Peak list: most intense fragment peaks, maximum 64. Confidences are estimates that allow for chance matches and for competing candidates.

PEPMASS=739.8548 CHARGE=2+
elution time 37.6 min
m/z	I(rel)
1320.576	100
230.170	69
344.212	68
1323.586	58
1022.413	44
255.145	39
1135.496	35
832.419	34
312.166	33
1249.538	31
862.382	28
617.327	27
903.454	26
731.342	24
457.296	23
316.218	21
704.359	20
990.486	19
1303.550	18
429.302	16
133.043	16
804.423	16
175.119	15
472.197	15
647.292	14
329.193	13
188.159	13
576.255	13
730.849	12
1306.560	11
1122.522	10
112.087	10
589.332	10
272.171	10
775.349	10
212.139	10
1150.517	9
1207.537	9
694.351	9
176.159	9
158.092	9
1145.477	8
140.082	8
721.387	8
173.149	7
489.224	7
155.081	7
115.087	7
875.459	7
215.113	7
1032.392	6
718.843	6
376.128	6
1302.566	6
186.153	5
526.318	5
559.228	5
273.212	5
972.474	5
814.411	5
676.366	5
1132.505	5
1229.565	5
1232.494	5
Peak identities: y1 (175.119), y2 (272.171), y3 (329.193), y4 (489.224), y5 (576.255), y6 (647.292), y7 (775.349), y8 (862.382), y9 (1022.413), y10 (1135.496), b1 (344.212), b2 (457.296), b3 (617.327), b4 (704.359), b5 (832.419), b6 (903.454), b7 (990.486), b8 (1150.517), b9 (1207.537), y1-NH3 (158.092), y2-NH3 (255.145), y3-NH3 (312.166), y4-NH3 (472.197), y5-NH3 (559.228), b5-H2O (814.411), b7-H2O (972.474), b8-H2O (1132.505), a1 (316.218), a2 (429.302), a3 (589.332), a4 (676.366), a5 (804.423), a6 (875.459), a8 (1122.522), parent-H2O(2+) (730.849), parent-NH3(2+) (731.342), int. GP (155.081), int. C[Carbamidomethyl]SQ (376.128), immonium R-NH3 (112.087), immonium C(cam) (133.043), intact tag (230.170)
Candidate: [TMT6plex]-NLC[Carbamidomethyl]SQASC[Carbamidomethyl]GPR
Estimated confidence: 99%
Competing matches: none
Precursor error: -1.2 ppm | Share of listed intensity explained: 69% | Cleavages seen: 10 of 10 | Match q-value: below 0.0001 | Source protein: Dumpy, isoform Q (dpy, M9PB30) | Residues: 1506-1516 | Precursor neutral mass: 1477.695 Da | Residues the ladder does not order: none

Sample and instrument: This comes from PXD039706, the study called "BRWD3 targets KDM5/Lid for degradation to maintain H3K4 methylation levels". Organism(s): Drosophila melanogaster. Protease: trypsin. Fragmentation: HCD; instrument: Orbitrap Fusion.